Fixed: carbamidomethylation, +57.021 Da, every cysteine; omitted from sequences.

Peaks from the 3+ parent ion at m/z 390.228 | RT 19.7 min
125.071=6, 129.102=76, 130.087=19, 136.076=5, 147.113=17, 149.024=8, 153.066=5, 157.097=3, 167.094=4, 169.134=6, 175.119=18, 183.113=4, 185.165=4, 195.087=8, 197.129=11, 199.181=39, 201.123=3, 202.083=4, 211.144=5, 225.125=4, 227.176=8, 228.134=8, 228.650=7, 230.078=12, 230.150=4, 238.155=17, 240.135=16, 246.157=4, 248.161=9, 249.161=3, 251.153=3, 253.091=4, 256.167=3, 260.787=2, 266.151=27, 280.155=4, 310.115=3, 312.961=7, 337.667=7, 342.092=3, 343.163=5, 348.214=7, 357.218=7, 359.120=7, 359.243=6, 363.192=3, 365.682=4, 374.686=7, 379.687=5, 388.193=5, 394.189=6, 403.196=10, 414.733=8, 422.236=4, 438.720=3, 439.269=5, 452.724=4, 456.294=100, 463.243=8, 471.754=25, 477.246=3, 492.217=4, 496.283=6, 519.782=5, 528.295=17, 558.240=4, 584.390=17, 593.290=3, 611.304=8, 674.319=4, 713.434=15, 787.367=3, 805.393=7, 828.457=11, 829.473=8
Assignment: LLNDEKPLAR
Est. probability: 99%
PTMs: none
Elemental formula: C51H89N15O16
Theoretical neutral mass: 1167.6612 Da
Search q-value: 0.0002
Measured neutral mass: 1167.662 Da
Order taken from the database: none
Marked peaks: 456.29 = y4, 199.18 = a2, 471.75 = y8^2, 175.12 = y1, 584.39 = y5, 528.30 = y9^2, 713.43 = y6, 230.08 = ND internal, 828.46 = y7, 414.73 = y7^2, 227.18 = b2, 228.13 = LN internal, 463.24 = y8-NH3^2, 357.22 = y6^2, 228.65 = y4^2, 348.21 = y6-H2O^2, 359.12 = NDE internal, 359.24 = y3, 439.27 = y4-NH3, 343.16 = LND internal, 211.14 = PL internal, 519.78 = y9-NH3^2, 202.08 = ND-CO internal, 246.16 = y2

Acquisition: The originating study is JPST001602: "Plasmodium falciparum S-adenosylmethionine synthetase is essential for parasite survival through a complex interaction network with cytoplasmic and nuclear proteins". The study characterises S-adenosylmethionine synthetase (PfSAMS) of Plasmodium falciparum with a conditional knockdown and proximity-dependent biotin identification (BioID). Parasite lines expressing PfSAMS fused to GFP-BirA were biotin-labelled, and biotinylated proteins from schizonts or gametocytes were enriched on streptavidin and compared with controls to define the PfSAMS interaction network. Proteolysis: trypsin. Tandem mass spectra were obtained by HCD.